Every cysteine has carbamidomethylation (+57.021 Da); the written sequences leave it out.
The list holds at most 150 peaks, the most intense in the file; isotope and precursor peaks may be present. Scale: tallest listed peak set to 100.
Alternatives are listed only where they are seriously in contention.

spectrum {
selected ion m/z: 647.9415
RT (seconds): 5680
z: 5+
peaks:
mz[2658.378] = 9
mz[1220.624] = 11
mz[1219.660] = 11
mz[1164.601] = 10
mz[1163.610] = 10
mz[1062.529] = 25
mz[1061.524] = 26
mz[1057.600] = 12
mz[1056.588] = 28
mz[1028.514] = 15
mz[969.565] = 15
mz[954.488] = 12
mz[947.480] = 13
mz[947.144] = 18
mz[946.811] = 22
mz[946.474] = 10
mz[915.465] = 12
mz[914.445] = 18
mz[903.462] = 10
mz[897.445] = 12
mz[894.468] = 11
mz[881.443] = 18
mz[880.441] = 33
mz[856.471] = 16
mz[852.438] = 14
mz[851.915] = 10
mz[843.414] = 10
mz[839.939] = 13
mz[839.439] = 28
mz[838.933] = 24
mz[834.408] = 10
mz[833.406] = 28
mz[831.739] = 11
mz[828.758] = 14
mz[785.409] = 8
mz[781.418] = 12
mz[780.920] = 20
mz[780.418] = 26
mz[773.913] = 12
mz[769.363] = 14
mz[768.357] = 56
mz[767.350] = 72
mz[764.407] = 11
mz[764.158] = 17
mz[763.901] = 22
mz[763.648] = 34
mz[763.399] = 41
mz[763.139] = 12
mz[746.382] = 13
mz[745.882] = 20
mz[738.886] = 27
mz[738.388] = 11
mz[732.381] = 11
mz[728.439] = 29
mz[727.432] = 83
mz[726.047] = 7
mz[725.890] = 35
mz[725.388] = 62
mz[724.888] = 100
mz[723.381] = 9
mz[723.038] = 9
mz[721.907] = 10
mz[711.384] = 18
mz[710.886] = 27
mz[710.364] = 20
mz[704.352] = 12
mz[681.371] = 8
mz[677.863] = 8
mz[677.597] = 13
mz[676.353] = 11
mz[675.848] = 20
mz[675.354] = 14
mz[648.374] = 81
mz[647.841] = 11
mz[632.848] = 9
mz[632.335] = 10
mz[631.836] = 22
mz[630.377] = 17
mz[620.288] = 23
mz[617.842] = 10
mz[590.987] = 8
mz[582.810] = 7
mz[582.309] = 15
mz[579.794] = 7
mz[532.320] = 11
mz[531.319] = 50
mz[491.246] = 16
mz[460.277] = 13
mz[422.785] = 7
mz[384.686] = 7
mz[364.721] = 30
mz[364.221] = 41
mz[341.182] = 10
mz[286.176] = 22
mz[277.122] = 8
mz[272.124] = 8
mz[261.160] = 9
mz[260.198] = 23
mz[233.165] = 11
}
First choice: SVVLMSHLGRPDGVPMPDKYSLEPVAAELK, probability 90%
Mods: none | Formula: C144H235N37O43S2 | Monoisotopic mass: 3234.6781 Da | Bond coverage: 14 of 29 | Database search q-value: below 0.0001 | Order not fixed by the main ion series: S1-V3, M5-G13, P15-M16, P17-K19, A27-E28, L29-K30
Assigned peaks: 260.198: y2 | 272.124: DGV internal | 286.176: b3 | 341.182: PDK internal | 364.221: y7^2 | 364.721: y7^2 13C | 460.277: y4 | 531.319: y5 | 532.320: y5 13C | 630.377: y6 | 675.354: b13^2 | 724.888: b14^2 | 725.388: b14^2 13C | 725.890: b14^2 13C2 | 727.432: y7 | 728.439: y7 13C | 780.418: y14^2 | 780.920: y14^2 13C | 781.418: y14^2 13C2 | 838.933: b16^2 | 839.439: y8-17 | 856.471: y8 | 894.468: y16^2 | 946.474: y26^3 | 946.811: y26^3 13C | 947.144: y26^3 13C2 | 947.480: y26^3 13C3 | 969.565: y9 | 1056.588: y10 | 1057.600: y10 13C | 1219.660: y11
Probably mixed in: EKAANSLEAFIFETQDK/3 at m/z 647.66, with 491.246: y4 | 620.288: y5 | 880.441: y7 | 1061.524: b10

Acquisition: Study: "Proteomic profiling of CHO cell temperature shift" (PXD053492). Organism(s): Cricetulus griseus. Recorded for this sample: strain: CHO-K1 (monoclonal antibody producing); material: cells; medium: SFM-II; treatment: 37 °C (no shift). The sample was digested using trypsin. How were the spectra acquired? On Orbitrap Eclipse, using HCD.